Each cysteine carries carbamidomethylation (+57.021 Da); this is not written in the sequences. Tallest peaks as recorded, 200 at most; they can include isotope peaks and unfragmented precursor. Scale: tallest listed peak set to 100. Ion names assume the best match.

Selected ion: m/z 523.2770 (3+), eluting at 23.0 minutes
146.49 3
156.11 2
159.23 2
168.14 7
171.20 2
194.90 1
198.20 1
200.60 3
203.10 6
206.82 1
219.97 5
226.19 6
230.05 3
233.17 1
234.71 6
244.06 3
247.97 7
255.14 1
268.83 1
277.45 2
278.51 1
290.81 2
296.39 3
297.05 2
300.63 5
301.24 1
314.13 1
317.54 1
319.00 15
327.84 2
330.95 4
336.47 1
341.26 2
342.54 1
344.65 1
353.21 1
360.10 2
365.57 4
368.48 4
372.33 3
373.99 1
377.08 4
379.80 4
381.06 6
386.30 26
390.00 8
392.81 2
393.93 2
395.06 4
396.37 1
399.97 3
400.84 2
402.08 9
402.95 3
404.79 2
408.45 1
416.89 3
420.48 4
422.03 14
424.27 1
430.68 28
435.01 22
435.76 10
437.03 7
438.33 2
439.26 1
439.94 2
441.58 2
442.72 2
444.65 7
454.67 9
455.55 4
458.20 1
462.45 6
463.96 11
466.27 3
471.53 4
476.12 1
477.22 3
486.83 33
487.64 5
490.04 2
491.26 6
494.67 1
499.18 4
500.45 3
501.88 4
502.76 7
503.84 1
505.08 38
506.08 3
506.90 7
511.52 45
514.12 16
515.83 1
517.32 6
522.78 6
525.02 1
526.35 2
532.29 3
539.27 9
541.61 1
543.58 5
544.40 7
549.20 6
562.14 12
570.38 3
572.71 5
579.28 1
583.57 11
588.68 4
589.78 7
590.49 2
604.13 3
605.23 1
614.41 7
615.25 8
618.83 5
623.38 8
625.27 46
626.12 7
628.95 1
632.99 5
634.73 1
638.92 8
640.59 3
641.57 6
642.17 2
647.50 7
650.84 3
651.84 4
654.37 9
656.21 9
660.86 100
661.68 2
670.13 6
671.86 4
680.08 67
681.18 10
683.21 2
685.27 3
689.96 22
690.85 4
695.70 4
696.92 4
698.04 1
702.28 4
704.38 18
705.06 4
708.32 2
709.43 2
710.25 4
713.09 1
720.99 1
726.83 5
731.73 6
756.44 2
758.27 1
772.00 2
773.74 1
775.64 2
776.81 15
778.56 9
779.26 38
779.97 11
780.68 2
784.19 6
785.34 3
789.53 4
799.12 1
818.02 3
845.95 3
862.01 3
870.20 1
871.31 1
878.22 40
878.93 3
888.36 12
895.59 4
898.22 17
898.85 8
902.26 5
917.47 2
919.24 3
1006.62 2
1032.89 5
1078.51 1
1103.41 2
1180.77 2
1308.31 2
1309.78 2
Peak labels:
- 402.08: y4
- 680.08: y6 +YD
- 779.26: y7 +V
- 878.22: y8 +V
- 539.27: y10++ +AK
- 625.27: y12++ +AT
- 660.86: y13++ +A
- 704.38: y14++ +S
- 247.97: b2 +CS
- 319.00: b3 +A
- 390.00: b4 +A
- 562.14: b6 +TA
- 689.96: b7 +K
- 888.36: b9 +VV
- 583.57: b11++ +YD
- 430.68: y8-H2O++
- 386.30: b8-H2O++
- 219.97: a2
- 402.95: y4 iso1
- 681.18: y6 iso1
- 690.85: b7 iso1
Rank 1: CSAATAKVVYDAAIK
Match confidence: very strong, 99%
Not ruled out: none
Mods: only the fixed ones; Elemental formula: C68H114N18O22S; Monoisotopic mass: 1566.8076 Da; Cleavages seen: 10 of 14; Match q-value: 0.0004; Protein: Aldehyde-alcohol dehydrogenase (C8U37_1337, A0A2T5I843); Position in protein: 157-171; Taxon: Trichococcus patagoniensis; Residues the ladder does not order: Y10-D11, A12-K15

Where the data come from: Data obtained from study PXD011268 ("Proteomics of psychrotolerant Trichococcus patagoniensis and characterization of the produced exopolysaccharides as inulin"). The sample was prepared from Trichococcus patagoniensis. Sample details: strain: DSM 18806T; material: cells; treatment: growth at 30 °C; extract: French press lysate, in-gel tryptic digest; fraction: gel slice a. Protein digestion was performed with trypsin. Peptides were fragmented with CID and the spectra were recorded on LTQ Orbitrap. Fragment masses are of low resolution, good to about 0.5 m/z.